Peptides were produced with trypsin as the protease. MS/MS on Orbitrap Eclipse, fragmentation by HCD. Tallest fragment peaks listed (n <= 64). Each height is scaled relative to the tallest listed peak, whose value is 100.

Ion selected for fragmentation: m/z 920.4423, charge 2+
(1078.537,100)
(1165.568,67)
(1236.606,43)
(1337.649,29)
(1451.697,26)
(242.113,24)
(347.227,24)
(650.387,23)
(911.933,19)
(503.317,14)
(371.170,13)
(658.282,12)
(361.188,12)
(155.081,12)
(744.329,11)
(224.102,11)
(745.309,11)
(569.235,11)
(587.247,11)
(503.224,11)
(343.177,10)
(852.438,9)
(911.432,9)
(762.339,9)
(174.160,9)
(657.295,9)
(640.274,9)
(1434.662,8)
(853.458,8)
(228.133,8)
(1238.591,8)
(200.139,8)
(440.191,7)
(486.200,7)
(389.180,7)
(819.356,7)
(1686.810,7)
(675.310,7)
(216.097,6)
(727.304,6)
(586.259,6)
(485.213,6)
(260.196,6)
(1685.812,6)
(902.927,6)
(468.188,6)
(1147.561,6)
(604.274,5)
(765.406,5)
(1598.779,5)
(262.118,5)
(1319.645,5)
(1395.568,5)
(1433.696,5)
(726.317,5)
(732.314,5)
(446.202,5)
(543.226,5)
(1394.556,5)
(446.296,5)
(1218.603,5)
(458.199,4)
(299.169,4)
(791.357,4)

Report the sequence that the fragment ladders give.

Since the precursor at m/z 920.4423 has charge 2+, its neutral mass is 1838.870 Da.

Series: y; read from: C-terminus; start: water plus a proton (19.018):
y2 260.196: +241.178 = a gap that could be K + L/I
y3 347.227: +87.031 = S
y4 446.296: +99.069 = V
y5 503.317: +57.021 = G
y6 650.387: +147.070 = F
y7 765.406: +115.019 = D
y8 852.438: +87.032 = S
y10 1078.537: +226.099 = a gap that could be E + P
y11 1165.568: +87.031 = S
y12 1236.606: +71.038 = A
y13 1337.649: +101.043 = T
y14 1451.697: +114.048 = N
y15 1598.779: +147.082 = F
y16 1685.812: +87.033 = S
Delta (MH+ - last y): 154.07 = a gap that could be G + P

b ladder, starting at 1.007 for a proton, read from the N-terminus:
b2 155.081: +154.074 = a gap that could be G + P
b3 242.113: +87.032 = S
b4 389.180: +147.067 = F
b5 503.224: +114.044 = N
b6 604.274: +101.050 = T
b7 675.310: +71.036 = A
b8 762.339: +87.029 = S

From these steps alone: [gap 154.074]SFNTAS[gap 226.099]SDFGVS[gap 241.178].

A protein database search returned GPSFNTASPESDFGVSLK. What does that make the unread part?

GP accounts for the 154.074 gap (calc. 154.074).
PE accounts for the 226.099 gap (calc. 226.095).
LK accounts for the 241.178 gap (calc. 241.179).
Its calculated mass is 1838.869 Da, and the precursor gives 1838.870.

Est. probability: 0.99
Fragment assignments: 260.196 is y2; 347.227 is y3; 446.296 is y4; 503.317 is y5; 650.387 is y6; 765.406 is y7; 852.438 is y8; 1078.537 is y10; 1165.568 is y11; 1236.606 is y12; 1337.649 is y13; 1451.697 is y14; 1598.779 is y15; 1685.812 is y16; 155.081 is b2; 242.113 is b3; 389.180 is b4; 503.224 is b5; 604.274 is b6; 675.310 is b7; 762.339 is b8; 1147.561 is y11-H2O; 1218.603 is y12-H2O; 1319.645 is y13-H2O; 1433.696 is y14-H2O; 1434.662 is y14-NH3; 224.102 is b3-H2O; 371.170 is b4-H2O; 485.213 is b5-H2O; 486.200 is b5-NH3; 586.259 is b6-H2O; 587.247 is b6-NH3; 657.295 is b7-H2O; 658.282 is b7-NH3; 744.329 is b8-H2O; 745.309 is b8-NH3; 361.188 is a4; 911.432 is parent-H2O^2; 911.933 is parent-NH3^2; 216.097 is int NT; 262.118 is int FN; 446.202 is int PSFN; 1686.810 is y16+i